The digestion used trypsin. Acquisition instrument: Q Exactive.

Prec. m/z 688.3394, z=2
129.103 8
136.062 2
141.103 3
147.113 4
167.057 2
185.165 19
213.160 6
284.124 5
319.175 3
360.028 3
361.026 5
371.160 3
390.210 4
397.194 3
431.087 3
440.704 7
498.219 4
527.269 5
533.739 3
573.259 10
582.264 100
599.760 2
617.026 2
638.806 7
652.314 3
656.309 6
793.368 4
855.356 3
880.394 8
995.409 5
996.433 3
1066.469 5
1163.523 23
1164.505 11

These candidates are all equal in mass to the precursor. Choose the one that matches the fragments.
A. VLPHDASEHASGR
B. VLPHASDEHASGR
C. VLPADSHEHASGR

C fits best.

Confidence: very high, 99%
Matched peaks:
185.165	a2
213.160	b2
284.124	internal-PAD
319.175	y3
390.210	y4
397.194	y7++
440.704	y8++
498.219	y9++
527.269	y5
533.739	y10++
573.259	y11-H2O++
582.264	y11++
638.806	y12++
656.309	y6
793.368	y7
880.394	y8
1066.469	y10
1163.523	y11